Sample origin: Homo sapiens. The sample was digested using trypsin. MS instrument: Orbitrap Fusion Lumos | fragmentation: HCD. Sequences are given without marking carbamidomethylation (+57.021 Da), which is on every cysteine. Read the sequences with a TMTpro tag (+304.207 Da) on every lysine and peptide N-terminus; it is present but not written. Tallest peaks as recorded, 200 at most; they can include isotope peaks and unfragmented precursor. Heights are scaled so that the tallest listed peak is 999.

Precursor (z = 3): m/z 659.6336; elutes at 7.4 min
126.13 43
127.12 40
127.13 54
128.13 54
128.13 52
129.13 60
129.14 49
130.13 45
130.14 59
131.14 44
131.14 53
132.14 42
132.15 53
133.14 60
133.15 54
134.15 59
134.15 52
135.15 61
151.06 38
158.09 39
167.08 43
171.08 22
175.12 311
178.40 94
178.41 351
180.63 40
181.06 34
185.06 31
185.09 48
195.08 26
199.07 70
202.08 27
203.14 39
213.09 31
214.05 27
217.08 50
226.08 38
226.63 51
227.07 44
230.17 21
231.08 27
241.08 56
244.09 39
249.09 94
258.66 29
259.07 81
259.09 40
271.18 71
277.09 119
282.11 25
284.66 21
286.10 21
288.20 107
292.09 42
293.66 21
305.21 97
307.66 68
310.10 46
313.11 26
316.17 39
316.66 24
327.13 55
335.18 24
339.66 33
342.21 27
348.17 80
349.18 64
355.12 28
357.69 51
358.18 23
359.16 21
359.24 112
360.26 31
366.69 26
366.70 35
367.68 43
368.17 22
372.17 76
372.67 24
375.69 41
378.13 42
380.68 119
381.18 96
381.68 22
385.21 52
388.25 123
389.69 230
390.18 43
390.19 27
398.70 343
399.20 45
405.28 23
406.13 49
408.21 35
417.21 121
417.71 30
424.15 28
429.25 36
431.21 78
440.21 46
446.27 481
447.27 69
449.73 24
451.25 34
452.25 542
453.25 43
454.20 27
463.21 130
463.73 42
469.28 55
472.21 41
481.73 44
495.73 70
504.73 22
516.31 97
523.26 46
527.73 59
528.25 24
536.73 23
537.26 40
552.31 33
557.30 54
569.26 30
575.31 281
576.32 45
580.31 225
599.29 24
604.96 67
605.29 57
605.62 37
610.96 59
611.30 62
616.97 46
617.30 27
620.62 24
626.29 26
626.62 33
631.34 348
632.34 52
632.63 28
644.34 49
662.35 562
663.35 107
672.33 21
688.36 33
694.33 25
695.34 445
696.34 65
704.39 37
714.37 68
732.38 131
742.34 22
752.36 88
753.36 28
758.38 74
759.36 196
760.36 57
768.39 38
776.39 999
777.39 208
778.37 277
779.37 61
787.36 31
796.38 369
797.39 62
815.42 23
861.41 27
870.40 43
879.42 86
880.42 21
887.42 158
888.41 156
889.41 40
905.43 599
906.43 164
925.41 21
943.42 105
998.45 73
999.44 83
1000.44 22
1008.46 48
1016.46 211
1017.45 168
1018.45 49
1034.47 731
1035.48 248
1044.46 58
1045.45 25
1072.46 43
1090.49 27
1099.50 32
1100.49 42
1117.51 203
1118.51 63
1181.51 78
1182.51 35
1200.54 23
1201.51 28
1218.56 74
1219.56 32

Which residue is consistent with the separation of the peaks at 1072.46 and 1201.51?
The residue matching the gap of 129.05 is glutamate (E), residue mass 129.04.

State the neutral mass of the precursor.
1975.879 Da, where the mass equals 3 times (m/z − 1.00728).

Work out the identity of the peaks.
175.12 [y(1) +R], 288.20 [y(2) +L], 359.24 [y(3) +A], 446.27 [y(4) +S], 575.31 [y(5) +E], 662.35 [y(6) +S], 776.39 [y(7) +N], 905.43 [y(8) +E], 1034.47 [y(9) +E], 1181.51 [y(10) +M[+15.9949]], 452.25 [b(1) +M[+15.9949]], 580.31 [b(2) +Q], 695.34 [b(3) +D], 796.38 [b(4) +T], 943.42 [b(5) +M[+15.9949]], 1072.46 [b(6) +E], 1201.51 [b(7) +E], 158.09 [y(1)-NH3], 271.18 [y(2)-NH3], 342.21 [y(3)-NH3], 429.25 [y(4)-NH3], 557.30 [y(5)-H2O], 644.34 [y(6)-H2O], 758.38 [y(7)-H2O], 759.36 [y(7)-NH3], 887.42 [y(8)-H2O], 888.41 [y(8)-NH3], 1016.46 [y(9)-H2O], 1017.45 [y(9)-NH3], 1117.51 [y(10)-CH4SO], 1218.56 [y(11)-CH4SO], 516.31 [b(2)-CH4SO], 631.34 [b(3)-CH4SO], 732.38 [b(4)-CH4SO], 778.37 [b(4)-H2O], 879.42 [b(5)-CH4SO], 925.41 [b(5)-H2O], 1008.46 [b(6)-CH4SO], 552.31 [a(2)], 768.39 [a(4)], 1044.46 [a(6)], 199.07 [DT-H2O internal], 202.08 [NS internal], 217.08 [DT internal], 231.08 [TM[+15.9949]-H2O internal], 241.08 [EE-H2O internal], 244.09 [QD internal], 249.09 [TM[+15.9949] internal], 259.07 [M[+15.9949]E-H2O internal], 259.09 [EE internal], 277.09 [M[+15.9949]E internal], 378.13 [TM[+15.9949]E internal], 406.13 [M[+15.9949]EE internal], 305.21 [whole tag], 126.13 [tag reporter], 127.12 [tag reporter], 127.13 [tag reporter], 128.13 [tag reporter], 128.13 [tag reporter], 129.13 [tag reporter], 129.14 [tag reporter], 130.13 [tag reporter], 130.14 [tag reporter], 131.14 [tag reporter], 131.14 [tag reporter], 132.14 [tag reporter], 132.15 [tag reporter], 133.14 [tag reporter], 133.15 [tag reporter], 134.15 [tag reporter], 134.15 [tag reporter], 135.15 [tag reporter], 447.27 [y(4)+i], 453.25 [b(1)+i], 576.32 [y(5)+i], 632.34 [b(3)-CH4SO+i], 663.35 [y(6)+i], 696.34 [b(3)+i], 760.36 [y(7)-NH3+i], 777.39 [y(7)+i], 779.37 [b(4)-H2O+i], 797.39 [b(4)+i], 880.42 [b(5)-CH4SO+i], 889.41 [y(8)-NH3+i], 906.43 [y(8)+i], 1018.45 [y(9)-NH3+i], 1035.48 [y(9)+i], 1118.51 [y(10)-CH4SO+i], 1182.51 [y(10)+i], 1219.56 [y(11)-CH4SO+i]

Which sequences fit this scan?
M[+15.9949]QDTM[+15.9949]EENSESALR
Probability: 99%
Other possibilities: none in contention

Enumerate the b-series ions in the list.
b1, b2, b3, b4, b5, b6 and b7.